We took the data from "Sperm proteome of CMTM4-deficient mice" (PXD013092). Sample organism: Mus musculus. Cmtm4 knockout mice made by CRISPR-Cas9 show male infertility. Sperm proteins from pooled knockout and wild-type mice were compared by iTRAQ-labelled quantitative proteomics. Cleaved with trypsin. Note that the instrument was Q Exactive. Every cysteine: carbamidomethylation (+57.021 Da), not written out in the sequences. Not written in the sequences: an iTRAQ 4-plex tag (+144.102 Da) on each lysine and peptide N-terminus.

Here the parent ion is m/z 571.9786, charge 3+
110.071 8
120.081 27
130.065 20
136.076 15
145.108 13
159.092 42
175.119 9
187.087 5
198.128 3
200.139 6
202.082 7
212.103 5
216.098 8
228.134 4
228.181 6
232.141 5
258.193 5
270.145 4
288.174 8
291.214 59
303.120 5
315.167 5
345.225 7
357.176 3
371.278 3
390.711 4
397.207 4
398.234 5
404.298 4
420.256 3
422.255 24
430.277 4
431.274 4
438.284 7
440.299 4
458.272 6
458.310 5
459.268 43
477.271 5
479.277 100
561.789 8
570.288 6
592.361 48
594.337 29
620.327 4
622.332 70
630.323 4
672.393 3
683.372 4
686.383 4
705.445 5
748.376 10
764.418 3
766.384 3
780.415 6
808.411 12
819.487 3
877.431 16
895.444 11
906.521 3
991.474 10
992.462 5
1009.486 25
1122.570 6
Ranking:
* SLNYWSNLLGMK - 99%
PTMs: only the fixed ones
Precursor mass error: -1.4 ppm
Share of listed intensity explained: 73%
Bonds covered: 11 of 11
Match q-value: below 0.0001
Neutral mass: 1712.914 Da
Residues the ladder does not order: none
Explained peaks: 291.214: y1 | 422.255: y2 | 479.277: y3 | 592.361: y4 | 705.445: y5 | 819.487: y6 | 906.521: y7 | 232.141: b1 | 345.225: b2 | 459.268: b3 | 622.332: b4 | 808.411: b5 | 895.444: b6 | 1009.486: b7 | 1122.570: b8 | 288.174: y4-NH3^2 | 877.431: b6-H2O | 991.474: b7-H2O | 992.462: b7-NH3 | 431.274: a3 | 594.337: a4 | 780.415: a5 | 200.139: int(LN-CO) | 202.082: int(SN) | 228.134: int(LN) | 315.167: int(SNL) | 136.076: imm(Y) | 159.092: imm(W) | 145.108: intact tag